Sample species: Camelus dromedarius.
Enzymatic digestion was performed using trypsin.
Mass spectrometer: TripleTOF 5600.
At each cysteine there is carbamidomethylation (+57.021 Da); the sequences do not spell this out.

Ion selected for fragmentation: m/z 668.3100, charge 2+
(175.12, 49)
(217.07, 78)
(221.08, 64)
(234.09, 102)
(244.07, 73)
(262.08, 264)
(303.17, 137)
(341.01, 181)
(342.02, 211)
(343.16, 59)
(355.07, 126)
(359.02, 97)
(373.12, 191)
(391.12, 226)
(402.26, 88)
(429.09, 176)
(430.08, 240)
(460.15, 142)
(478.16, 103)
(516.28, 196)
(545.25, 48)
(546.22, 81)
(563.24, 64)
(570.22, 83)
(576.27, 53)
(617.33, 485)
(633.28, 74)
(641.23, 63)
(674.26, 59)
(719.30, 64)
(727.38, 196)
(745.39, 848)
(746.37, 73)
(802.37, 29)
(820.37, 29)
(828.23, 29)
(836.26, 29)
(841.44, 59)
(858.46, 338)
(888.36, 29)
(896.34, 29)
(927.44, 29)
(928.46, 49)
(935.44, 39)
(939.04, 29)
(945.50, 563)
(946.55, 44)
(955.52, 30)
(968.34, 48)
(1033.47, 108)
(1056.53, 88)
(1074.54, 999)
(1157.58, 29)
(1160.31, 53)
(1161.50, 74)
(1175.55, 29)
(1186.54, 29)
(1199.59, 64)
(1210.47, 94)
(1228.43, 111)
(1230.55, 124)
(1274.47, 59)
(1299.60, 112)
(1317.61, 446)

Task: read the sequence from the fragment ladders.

For precursor m/z 668.3100 and charge 2+: neutral mass 1334.605 Da.

y ions, from the C-terminus, starting at water plus a proton (19.018):
y1 175.12: +156.10 = R
y2 303.17: +128.05 = Q
y4 516.28: +213.11 = a mass that would fit G + R, or N + V
y5 617.33: +101.05 = T
y6 745.39: +128.06 = Q
y7 858.46: +113.07 = L/I
y8 945.50: +87.04 = S
y9 1074.54: +129.04 = E
Subtract the last y ion from the whole peptide (MH+): 261.07 = a mass that would fit C(+57.02) + T, or M(+15.99) + N

b series, N-terminal residue first, counted from a proton (1.007):
b2 262.08: +261.07 = a mass that would fit C(+57.02) + T, or M(+15.99) + N
b3 391.12: +129.04 = E
b4 478.16: +87.04 = S
b6 719.30: +241.14 = a mass that would fit L/I + Q
b ion 1033.47: +314.17 = a mass that would fit K + W
Remainder from the last b ion to MH+ minus water: 284.13 = a mass that would fit F + H

The steps fix [261.07 Da]ESLQT[213.11 Da]QR, where a mass stands for residues that they leave open. Mass does not tell L from I, so L stands for either.

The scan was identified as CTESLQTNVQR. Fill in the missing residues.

C[+57.0215]T weighs 261.078, for the gap of 261.07.
NV weighs 213.111, for the gap of 213.11.
The whole peptide comes to 1334.625 Da, against 1334.605 measured.

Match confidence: 99%
Explained peaks: 175.12 y1; 303.17 y2; 516.28 y4; 617.33 y5; 745.39 y6; 858.46 y7; 945.50 y8; 1074.54 y9; 1175.55 y10; 262.08 b2; 391.12 b3; 478.16 b4; 719.30 b6; 1033.47 b9; 1161.50 b10; 727.38 y6-H2O; 841.44 y7-NH3; 928.46 y8-NH3; 1056.53 y9-H2O; 1157.58 y10-H2O; 244.07 b2-H2O; 373.12 b3-H2O; 460.15 b4-H2O; 234.09 a2